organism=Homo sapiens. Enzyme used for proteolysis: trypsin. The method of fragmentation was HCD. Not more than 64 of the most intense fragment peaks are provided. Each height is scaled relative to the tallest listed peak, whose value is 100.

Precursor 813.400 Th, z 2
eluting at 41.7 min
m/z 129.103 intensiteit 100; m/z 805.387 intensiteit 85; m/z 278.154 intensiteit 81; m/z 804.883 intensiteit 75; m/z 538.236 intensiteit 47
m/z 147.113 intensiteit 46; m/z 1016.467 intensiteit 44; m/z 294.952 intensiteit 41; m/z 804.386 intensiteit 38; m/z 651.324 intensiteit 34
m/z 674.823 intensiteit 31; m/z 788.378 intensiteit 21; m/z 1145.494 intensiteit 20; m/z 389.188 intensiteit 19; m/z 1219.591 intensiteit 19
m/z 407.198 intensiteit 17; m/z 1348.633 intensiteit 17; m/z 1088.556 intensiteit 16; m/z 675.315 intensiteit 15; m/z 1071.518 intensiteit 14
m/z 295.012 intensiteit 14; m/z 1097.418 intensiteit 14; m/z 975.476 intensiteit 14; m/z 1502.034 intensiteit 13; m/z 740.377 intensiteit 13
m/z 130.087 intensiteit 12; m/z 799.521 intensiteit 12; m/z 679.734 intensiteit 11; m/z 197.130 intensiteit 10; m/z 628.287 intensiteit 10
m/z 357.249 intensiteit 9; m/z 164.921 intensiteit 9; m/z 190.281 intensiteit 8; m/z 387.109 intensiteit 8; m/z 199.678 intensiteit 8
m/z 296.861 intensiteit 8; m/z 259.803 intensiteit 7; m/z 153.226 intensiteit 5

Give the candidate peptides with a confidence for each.
(pyro)-QLKQENNHLMEMK
Estimated confidence: near certain, 99%

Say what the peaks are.
y1 at 147.11; y2 at 278.15; y3 at 407.20; y4 at 538.24; y5 at 651.32; y6 at 788.38; y8 at 1016.47; y9 at 1145.49; b8 at 975.48; b9 at 1088.56; b10 at 1219.59; b11 at 1348.63; b11++ at 674.82; y1-H2O at 129.10; y1-NH3 at 130.09; y3-H2O at 389.19; y10-H2O++ at 628.29; b9-NH3 at 1071.52; a2 at 197.13; parent-H2O++ at 804.39; parent-NH3++ at 804.88; parent-NH3++ 13C at 805.39

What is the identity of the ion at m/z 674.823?
The ion b11++ accounts for m/z 674.823: the first 11 residues (QLKQENNHLME), charge 2+.

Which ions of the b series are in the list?
b8, b9, b10 and b11.

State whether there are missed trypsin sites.
1, after K3.

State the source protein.
Rho-associated protein kinase 2 (ROCK2, O75116), residues 826 to 838.